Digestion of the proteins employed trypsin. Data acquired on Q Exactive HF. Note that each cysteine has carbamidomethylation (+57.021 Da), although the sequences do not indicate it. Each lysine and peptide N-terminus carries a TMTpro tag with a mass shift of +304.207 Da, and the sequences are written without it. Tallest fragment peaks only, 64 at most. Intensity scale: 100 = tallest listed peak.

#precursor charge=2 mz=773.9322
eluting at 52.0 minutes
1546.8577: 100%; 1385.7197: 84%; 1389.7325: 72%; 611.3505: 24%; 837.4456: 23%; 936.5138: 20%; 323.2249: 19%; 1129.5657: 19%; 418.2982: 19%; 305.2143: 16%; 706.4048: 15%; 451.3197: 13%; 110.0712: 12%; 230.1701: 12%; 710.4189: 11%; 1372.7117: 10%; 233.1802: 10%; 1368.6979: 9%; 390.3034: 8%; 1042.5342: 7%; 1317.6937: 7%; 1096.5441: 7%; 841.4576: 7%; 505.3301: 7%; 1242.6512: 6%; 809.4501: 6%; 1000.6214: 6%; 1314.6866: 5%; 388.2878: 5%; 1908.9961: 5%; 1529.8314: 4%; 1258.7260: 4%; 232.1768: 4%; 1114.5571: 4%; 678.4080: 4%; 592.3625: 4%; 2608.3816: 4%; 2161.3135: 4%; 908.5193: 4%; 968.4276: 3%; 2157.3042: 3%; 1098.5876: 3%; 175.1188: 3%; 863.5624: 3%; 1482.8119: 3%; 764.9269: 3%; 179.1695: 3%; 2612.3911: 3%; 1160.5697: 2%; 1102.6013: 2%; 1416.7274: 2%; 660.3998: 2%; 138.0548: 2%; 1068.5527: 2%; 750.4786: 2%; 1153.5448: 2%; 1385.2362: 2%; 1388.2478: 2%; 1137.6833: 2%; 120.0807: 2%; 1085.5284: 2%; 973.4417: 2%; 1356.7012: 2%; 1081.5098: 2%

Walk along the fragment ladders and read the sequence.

With a charge of 2+, the precursor at m/z 773.9322 amounts to 1545.850 Da as a neutral molecule.

From the C-terminus, the y series, with water plus one proton (19.018) as its origin:
y1 451.3197: +432.3019 = K(+304.21)
y2 611.3505: +160.0308 = C(+57.02)
y3 710.4189: +99.0684 = V
y4 841.4576: +131.0387 = M
y6 1042.5342: +201.0766 = a gap, perhaps N + S
y7 1129.5657: +87.0315 = S
Taking the last y ion from MH+ leaves 417.29 = L/I with the terminal +304.21

We read the b series from the N-terminus, starting from a proton (1.007):
b1 418.2982: +417.2909 = L/I with the terminal +304.21
b2 505.3301: +87.0319 = S
b3 592.3625: +87.0324 = S
b4 706.4048: +114.0423 = N
b5 837.4456: +131.0408 = M
b6 936.5138: +99.0682 = V
b7 1096.5441: +160.0303 = C(+57.02)
Spacing between the final b ion and MH+ minus water: 432.30 = K(+304.21)

The matching peptide is LSSNMVCK; 1545.850 Da is its calculated mass. Caveat: nothing in these steps tells L from I.

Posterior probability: 99%
Assignments: 1546.8577 is p, 611.3505 is y2, 837.4456 is b5, 936.5138 is b6, 1129.5657 is y7, 418.2982 is b1, 305.2143 is cleaved tag, 706.4048 is b4, 451.3197 is y1, 710.4189 is y3, 390.3034 is a1, 1042.5342 is y6, 1096.5441 is b7, 841.4576 is y4, 505.3301 is b2, 809.4501 is a5, 678.4080 is a4, 592.3625 is b3, 908.5193 is a6, 764.9269 is p-H2O(2+), 1068.5527 is a7